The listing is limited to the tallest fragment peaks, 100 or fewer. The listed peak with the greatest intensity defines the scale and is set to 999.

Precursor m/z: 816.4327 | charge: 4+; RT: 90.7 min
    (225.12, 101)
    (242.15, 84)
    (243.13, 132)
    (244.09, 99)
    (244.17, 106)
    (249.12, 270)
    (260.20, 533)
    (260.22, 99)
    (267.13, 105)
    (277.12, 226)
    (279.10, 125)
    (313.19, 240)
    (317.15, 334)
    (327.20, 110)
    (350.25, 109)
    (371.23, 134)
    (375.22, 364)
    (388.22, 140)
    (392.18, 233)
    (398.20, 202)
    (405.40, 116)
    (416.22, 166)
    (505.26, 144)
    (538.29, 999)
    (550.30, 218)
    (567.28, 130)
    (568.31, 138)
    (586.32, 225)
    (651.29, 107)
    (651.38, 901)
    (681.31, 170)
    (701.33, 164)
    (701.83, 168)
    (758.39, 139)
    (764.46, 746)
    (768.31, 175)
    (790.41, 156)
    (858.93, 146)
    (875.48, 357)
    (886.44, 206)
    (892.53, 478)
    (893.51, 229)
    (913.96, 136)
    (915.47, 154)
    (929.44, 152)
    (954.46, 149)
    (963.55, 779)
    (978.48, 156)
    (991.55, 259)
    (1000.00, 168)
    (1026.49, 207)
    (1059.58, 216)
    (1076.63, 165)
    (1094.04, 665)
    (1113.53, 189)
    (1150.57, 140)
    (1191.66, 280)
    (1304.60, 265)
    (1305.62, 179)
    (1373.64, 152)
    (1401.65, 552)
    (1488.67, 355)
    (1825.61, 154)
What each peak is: 260.20 y2; 375.22 y3; 538.29 y4; 651.38 y5; 764.46 y6; 963.55 y8; 1076.63 y9; 1191.66 y10; 317.15 b4; 416.22 b5; 586.32 b7; 790.41 b16++; 915.47 b18++; 1094.04 b21++; 1150.57 b22++; 875.48 y7-NH3; 398.20 b5-H2O; 568.31 b7-H2O; 1059.58 b12-H2O; 388.22 a5; 225.12 internal IE-H2O; 242.15 internal QL; 243.13 internal IE; 279.10 internal YD; 313.19 internal LAQ; 371.23 internal GLIS; 392.18 internal DIY; 681.31 internal PPPHHD
Peptide call: STAGVGLISPPPHHDIYSIEDLAQLIYDLK
Confidence in the match: 90%
Bonds covered: 13 of 29
Observed mass: 3261.702 Da

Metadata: Apparently 1 µg total protein injected on a Q Exactive with a 12 cm column at room temperature; acetic acid may have been used in extraction. Protein cleavage by trypsin. Fragmentation type: HCD.